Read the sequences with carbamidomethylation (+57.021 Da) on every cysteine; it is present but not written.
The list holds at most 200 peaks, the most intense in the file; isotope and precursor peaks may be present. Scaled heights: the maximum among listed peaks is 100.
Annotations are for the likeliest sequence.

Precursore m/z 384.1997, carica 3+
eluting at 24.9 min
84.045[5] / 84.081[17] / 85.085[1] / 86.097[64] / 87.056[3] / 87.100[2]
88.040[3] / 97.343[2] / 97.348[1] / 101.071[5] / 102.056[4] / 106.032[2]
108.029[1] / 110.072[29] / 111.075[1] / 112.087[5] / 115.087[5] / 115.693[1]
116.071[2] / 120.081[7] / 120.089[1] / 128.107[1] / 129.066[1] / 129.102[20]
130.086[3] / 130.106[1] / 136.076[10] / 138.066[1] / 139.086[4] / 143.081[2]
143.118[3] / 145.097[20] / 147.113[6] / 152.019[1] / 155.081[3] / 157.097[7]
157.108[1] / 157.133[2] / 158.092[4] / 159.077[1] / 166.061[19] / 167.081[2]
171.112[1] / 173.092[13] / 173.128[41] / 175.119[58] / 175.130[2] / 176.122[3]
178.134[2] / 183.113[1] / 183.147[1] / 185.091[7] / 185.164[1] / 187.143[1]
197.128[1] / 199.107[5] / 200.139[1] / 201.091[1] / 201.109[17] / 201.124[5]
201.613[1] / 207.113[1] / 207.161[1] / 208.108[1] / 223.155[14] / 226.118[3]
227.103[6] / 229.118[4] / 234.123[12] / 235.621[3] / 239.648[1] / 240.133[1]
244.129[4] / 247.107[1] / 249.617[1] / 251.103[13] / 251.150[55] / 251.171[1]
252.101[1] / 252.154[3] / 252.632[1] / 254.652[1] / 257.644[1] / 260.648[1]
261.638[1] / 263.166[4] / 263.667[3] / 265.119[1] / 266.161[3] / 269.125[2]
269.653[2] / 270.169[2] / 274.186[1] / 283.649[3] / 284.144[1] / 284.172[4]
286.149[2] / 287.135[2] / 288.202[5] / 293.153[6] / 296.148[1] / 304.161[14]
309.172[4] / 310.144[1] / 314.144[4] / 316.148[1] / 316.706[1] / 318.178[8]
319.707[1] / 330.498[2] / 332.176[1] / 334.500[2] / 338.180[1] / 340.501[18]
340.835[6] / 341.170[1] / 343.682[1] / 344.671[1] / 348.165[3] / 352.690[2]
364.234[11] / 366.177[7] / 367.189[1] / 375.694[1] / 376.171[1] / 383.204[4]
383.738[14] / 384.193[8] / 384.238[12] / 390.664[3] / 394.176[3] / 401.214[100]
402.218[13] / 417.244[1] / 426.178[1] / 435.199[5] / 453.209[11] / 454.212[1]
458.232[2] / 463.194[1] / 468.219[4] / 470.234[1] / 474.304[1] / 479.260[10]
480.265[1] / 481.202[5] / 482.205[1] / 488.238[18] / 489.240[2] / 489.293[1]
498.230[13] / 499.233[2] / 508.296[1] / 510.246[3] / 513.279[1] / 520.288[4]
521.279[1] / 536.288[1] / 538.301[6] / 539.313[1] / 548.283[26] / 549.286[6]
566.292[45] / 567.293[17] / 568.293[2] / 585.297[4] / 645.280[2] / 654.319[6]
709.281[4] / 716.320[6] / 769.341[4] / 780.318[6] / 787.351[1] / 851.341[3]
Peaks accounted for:
175.119,y1 +R
304.161,y2 +E
401.214,y3 +P
201.109,y3++
585.297,y5 +PS
293.153,y5++
787.351,y7 +DS
251.150,b2 +IH
364.234,b3 +I
479.260,b4 +D
240.133,b4++
566.292,b5 +S
283.649,b5++
332.176,b6++ +P
375.694,b7++ +S
157.108,y1-H2O
158.092,y1-NH3
286.149,y2-H2O
287.135,y2-NH3
383.204,y3-H2O
470.234,y4-H2O
235.621,y4-H2O++
284.144,y5-H2O++
654.319,y6-H2O
769.341,y7-H2O
510.246,y9-H2O++
548.283,b5-H2O
223.155,a2
538.301,a5
157.097,int SP-CO
167.081,int SP-H2O
185.091,int SP
199.107,int PE-CO
201.124,int ID-CO
227.103,int PE
229.118,int ID
316.148,int IDS
366.177,int HID
453.209,int HIDS
84.045,imm. E-H2O
86.097,imm. L/I
88.040,imm. D
102.056,imm. E
110.072,imm. H
112.087,imm. R-NH3
87.100,imm. L/I M+1
111.075,imm. H M+1
176.122,y1 M+1
201.613,y3++ M+1
252.154,b2 M+1
402.218,y3 M+1
454.212,int HIDS M+1
480.265,b4 M+1
549.286,b5-H2O M+1
567.293,b5 M+1
568.293,b5 M+2
Peptide candidates:
1. IHIDSPSPER | secure
PTMs: none
Monoisotopic mass: 1149.5778 Da
Precursor error: -0.5 ppm
Backbone bonds with an ion: 8 of 9
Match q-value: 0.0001
Residues whose order the peaks leave open: I1-H2

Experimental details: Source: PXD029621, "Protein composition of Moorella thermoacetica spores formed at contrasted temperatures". Sample origin: Moorella thermoacetica ATCC 39073. The sample: strain: ATCC 39073; material: spores; treatment: sporulation at 55 °C; medium: meat liver agar; extract: total spore protein extract. Proteins were cut into peptides with trypsin. The spectra come from Exactive Plus, and fragmentation was by HCD.